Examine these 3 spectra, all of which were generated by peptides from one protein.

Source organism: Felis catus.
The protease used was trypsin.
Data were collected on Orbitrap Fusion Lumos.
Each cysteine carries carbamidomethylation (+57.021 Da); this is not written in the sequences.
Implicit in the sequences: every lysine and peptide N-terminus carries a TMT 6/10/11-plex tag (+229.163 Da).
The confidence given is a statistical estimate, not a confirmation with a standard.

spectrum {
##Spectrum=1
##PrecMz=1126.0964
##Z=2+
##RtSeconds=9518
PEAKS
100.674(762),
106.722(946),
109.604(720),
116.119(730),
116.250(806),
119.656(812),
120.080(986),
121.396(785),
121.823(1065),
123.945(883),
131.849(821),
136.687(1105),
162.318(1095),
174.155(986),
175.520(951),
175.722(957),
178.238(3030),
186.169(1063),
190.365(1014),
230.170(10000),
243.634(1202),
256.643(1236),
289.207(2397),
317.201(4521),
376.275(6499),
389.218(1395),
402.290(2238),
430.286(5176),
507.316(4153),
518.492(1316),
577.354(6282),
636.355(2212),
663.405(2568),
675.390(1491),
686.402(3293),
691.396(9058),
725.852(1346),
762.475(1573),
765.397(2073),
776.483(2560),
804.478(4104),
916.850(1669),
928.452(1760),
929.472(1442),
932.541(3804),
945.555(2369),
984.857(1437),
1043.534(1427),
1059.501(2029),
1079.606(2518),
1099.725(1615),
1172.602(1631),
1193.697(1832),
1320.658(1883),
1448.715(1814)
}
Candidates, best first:
1) SLFNIQFLMYEEMK: 99%
Peaks accounted for:
  120.080 immonium F
  230.170 cleaved tag
  289.207 a1
  317.201 b1
  376.275 y1
  389.218 IQF internal
  402.290 a2
  430.286 b2
  507.316 y2
  577.354 b3
  636.355 y3
  663.405 a4
  691.396 b4
  765.397 y4
  776.483 a5
  804.478 b5
  928.452 y5
  932.541 b6
  1059.501 y6
  1079.606 b7

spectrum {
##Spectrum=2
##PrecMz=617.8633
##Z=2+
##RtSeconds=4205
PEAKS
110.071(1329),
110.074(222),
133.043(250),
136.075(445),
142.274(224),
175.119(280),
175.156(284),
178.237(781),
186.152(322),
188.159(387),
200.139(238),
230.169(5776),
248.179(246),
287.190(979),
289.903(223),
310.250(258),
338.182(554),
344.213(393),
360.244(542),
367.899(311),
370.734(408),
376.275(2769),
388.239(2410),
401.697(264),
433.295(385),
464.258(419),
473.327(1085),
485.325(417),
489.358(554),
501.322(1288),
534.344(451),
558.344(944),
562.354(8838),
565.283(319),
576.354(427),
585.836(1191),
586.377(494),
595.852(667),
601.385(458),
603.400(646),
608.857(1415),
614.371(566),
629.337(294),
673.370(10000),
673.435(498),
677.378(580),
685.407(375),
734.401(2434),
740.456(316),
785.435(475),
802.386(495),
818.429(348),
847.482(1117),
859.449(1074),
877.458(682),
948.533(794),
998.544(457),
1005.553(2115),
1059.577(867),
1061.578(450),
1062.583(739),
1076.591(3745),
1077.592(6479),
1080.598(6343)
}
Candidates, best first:
1) GTIGDWK: 99%
Peaks accounted for:
  230.169 cleaved tag
  287.190 b1
  360.244 a2
  376.275 y1
  388.239 b2
  473.327 a3
  501.322 b3
  558.344 b4
  562.354 y2
  608.857 parent-18^2
  673.370 b5
  677.378 y3
  734.401 y4
  847.482 y5
  859.449 b6
  948.533 y6

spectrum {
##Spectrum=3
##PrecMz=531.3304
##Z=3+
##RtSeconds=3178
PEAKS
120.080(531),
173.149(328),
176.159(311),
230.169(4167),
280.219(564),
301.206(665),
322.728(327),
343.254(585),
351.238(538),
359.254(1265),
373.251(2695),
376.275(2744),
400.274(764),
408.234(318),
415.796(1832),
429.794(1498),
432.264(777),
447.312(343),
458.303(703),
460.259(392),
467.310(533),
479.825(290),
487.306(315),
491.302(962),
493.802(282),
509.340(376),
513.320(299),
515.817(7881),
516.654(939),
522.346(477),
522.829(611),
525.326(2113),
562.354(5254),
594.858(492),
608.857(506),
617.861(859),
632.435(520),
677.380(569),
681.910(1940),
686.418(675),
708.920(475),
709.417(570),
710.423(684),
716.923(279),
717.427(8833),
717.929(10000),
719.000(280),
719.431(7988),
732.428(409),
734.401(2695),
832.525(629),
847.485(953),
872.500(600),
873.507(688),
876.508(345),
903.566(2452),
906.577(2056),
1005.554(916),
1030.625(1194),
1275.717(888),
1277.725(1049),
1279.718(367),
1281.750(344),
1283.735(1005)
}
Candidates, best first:
1) KGTIGDWK: 99%
Peaks accounted for:
  230.169 cleaved tag
  322.728 b2^2
  373.251 b3^2
  376.275 y1
  429.794 b4^2
  458.303 b5^2
  515.817 b6^2
  525.326 parent-18^3
  562.354 y2
  608.857 b7^2
  677.380 y3
  734.401 y4
  847.485 y5
  1005.554 y7
  1030.625 b6

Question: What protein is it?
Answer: Sulfotransferase (LOC101091113, A0ABI7XJ22).

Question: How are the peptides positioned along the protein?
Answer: SLFNIQFLMYEEMK (193-206), KGTIGDWK (268-275), GTIGDWK (269-275).

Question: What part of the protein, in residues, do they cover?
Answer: Of the 308 residues in the protein, the peptides cover 22, or 7%.